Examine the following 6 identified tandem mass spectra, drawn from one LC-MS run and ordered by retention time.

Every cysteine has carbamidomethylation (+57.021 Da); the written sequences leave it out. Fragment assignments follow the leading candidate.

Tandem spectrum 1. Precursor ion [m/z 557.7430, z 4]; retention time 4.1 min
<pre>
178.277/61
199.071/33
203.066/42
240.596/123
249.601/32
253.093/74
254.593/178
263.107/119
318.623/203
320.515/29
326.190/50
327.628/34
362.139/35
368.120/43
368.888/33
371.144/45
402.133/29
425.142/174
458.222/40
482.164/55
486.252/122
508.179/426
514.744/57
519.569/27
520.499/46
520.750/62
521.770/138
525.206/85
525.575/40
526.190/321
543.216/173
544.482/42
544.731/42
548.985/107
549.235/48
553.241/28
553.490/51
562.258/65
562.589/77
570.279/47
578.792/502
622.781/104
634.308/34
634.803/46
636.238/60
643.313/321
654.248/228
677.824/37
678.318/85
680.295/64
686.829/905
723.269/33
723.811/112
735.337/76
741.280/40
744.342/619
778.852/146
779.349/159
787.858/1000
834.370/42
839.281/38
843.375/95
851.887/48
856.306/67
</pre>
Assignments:
mz,ion
486.252,y8++
521.770,y9++ +A
578.792,y10++ +N
643.313,y11++ +E
686.829,y12++ +S
458.222,y12+++
744.342,y13++ +D
787.858,y14++ +S
525.575,y14+++
851.887,y15++ +Q
253.093,b2+ +HD
368.120,b3+ +D
425.142,b4+ +G
526.190,b5+ +T
654.248,b6+ +Q
327.628,b6++
741.280,b7+ +S
371.144,b7++
856.306,b8+ +D
570.279,y10-NH3++
634.308,y11-H2O++
634.803,y11-NH3++
677.824,y12-H2O++
678.318,y12-NH3++
735.337,y13-H2O++
778.852,y14-H2O++
779.349,y14-NH3++
843.375,y15-NH3++
508.179,b5-H2O+
254.593,b5-H2O++
636.238,b6-H2O+
318.623,b6-H2O++
723.269,b7-H2O+
362.139,b7-H2O++
839.281,b8-NH3+
553.241,parent-H2O++++
553.490,parent-NH3++++
203.066,SD internal
Assignment: HDDGTQSDSENAGAHRRCSK 99%

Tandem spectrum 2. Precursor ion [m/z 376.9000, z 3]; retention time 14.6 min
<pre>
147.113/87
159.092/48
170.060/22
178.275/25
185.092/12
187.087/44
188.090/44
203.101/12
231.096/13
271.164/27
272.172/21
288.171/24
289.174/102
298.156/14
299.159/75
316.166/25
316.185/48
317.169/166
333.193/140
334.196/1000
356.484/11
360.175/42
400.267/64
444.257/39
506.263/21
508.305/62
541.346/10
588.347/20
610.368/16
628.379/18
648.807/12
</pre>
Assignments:
mz,ion
147.113,y1+ +K
400.267,y3+ +PR
588.347,y5+ +ST
508.305,y9++
541.346,b5+
628.379,b6+ +S
610.368,b6-H2O+
Assignment: LARLSSTPRK 90%

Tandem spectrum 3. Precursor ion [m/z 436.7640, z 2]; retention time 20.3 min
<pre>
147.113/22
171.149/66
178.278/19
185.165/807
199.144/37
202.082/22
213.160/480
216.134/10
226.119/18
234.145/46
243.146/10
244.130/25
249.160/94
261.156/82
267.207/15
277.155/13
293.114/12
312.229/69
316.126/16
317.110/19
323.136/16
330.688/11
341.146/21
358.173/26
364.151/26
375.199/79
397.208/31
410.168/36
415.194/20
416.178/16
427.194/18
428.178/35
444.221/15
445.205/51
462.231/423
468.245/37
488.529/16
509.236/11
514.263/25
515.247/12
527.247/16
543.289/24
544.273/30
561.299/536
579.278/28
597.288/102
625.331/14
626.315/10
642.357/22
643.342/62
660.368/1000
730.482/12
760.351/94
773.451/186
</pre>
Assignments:
mz,ion
147.113,y1+ +K
261.156,y2+ +N
375.199,y3+ +N
462.231,y4+ +S
561.299,y5+ +V
660.368,y6+ +V
330.688,y6++
773.451,y7+ +L
213.160,b2+ +VL
312.229,b3+ +V
243.146,y2-H2O+
244.130,y2-NH3+
358.173,y3-NH3+
444.221,y4-H2O+
445.205,y4-NH3+
543.289,y5-H2O+
544.273,y5-NH3+
642.357,y6-H2O+
643.342,y6-NH3+
185.165,a2+
171.149,VV-CO internal
199.144,VV internal
202.082,SN internal
316.126,SNN internal
415.194,VSNN internal
Assignment: VLVVSNNK 99%
Probable second peptide in the scan: LYEAYSK (2+, m/z 437.22): y2+ 234.145, b2+ 277.155, y3+ 397.208, y4+ 468.245, y5+ 597.288, y6+ 760.351

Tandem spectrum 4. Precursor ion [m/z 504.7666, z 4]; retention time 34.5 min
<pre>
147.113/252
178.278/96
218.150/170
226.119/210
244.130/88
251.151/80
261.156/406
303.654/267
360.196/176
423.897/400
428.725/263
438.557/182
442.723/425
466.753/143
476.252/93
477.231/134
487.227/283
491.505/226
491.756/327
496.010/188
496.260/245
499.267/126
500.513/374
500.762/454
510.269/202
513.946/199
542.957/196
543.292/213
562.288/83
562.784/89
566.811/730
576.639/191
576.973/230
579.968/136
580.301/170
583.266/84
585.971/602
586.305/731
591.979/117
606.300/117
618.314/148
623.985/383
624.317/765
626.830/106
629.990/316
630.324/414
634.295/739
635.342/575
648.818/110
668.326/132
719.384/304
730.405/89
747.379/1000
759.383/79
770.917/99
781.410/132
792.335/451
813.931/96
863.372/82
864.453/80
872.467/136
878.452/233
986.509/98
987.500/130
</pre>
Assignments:
mz,ion
147.113,y1+ +K
261.156,y2+ +N
477.231,y4+ +SE
510.269,y8++
566.811,y9++ +L
635.342,y10++ +H
423.897,y10+++
487.227,b5+
634.295,b6+ +F
747.379,b7+ +L
442.723,b8++ +H
499.267,b9++ +L
438.557,b11+++ +CR
476.252,b12+++ +I
513.946,b13+++ +L
813.931,b14++ +S
542.957,b14+++
878.452,b15++ +E
585.971,b15+++
623.985,b16+++ +N
244.130,y2-NH3+
626.830,y10-NH3++
648.818,b11-NH3++
606.300,a6+
719.384,a7+
500.513,parent-NH3++++
251.151,LH internal
500.762,parent-NH3++++ isotope
543.292,b14+++ isotope
586.305,b15+++ isotope
624.317,b16+++ isotope
Assignment: SGRGEFLHLCRILSENK 99%

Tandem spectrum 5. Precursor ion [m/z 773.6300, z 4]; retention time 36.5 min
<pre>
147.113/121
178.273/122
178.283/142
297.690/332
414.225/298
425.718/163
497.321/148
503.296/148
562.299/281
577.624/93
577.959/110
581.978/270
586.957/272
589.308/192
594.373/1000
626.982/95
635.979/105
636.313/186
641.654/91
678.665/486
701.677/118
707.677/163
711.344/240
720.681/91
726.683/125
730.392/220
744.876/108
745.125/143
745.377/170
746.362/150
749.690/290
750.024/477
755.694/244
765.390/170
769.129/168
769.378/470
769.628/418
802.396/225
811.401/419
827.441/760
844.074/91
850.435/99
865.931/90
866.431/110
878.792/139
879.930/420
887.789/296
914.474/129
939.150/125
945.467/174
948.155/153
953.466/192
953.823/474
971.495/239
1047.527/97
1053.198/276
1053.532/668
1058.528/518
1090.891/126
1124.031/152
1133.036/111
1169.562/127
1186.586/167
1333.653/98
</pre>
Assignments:
mz,ion
147.113,y1+ +K
562.299,y5+
730.392,y7+ +PA
827.441,y8+ +P
414.225,y8++
914.474,y9+ +S
971.495,y10+ +G
1058.528,y11+ +S
1186.586,y12+ +Q
1333.653,y13+ +F
744.876,y27++++
850.435,b7+
425.718,b7++
589.308,b10++ +LVD
711.344,b12++ +ED
811.401,b14++ +LS
879.930,b15++ +H
586.957,b15+++
953.466,b16++ +F
635.979,b16+++
678.665,b17+++ +Q
707.677,b18+++ +S
726.683,b19+++ +G
1133.036,b20++ +S
755.694,b20+++
844.074,b23+++ +PPA
1169.562,y12-NH3+
802.396,b14-H2O++
1124.031,b20-H2O++
769.129,parent-H2O++++
769.378,parent-NH3++++
636.313,b16+++ isotope
745.125,y27++++ isotope
745.377,y27++++ 2nd isotope
769.628,parent-NH3++++ isotope
Assignment: DLGRHRDLVDEDLSHFQSGSPPAPNGFK 90%

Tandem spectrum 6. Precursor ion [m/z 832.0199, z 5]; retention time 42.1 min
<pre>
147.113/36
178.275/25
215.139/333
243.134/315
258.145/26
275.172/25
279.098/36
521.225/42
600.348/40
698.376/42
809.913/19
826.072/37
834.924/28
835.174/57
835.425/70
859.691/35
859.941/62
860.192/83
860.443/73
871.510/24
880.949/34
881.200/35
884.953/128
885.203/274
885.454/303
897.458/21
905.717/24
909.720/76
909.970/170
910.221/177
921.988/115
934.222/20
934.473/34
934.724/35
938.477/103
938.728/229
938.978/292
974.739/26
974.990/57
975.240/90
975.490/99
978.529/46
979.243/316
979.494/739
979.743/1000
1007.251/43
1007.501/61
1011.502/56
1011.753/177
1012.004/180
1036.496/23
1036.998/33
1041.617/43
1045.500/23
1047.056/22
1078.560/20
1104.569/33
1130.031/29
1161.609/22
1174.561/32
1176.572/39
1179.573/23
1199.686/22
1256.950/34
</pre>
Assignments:
mz,ion
147.113,y1+ +K
275.172,y2+ +Q
871.510,y7+
1041.617,y9+ +GI
1199.686,y11+ +SA
600.348,y11++
921.988,y17++
978.529,y18++ +L
1047.056,y19++ +H
698.376,y19+++
1104.569,y20++ +D
243.134,b2+ +LE
521.225,b4+ +YD
1256.950,b33+++
258.145,y2-NH3+
215.139,a2+
Assignment: LEYDVTVTRNQMQEQLDHLGEVQTESAGIQRAQIQK 90%

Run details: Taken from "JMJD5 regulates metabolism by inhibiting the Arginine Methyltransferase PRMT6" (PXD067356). The study covers Homo sapiens and Mus musculus. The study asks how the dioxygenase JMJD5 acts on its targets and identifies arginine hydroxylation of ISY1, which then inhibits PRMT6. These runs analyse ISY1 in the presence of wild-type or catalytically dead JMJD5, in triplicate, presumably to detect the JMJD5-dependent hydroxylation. The sample: genotype: JMJD5 wild type. The protein sample was treated with trypsin for digestion. Measured on Orbitrap Fusion Lumos (HCD).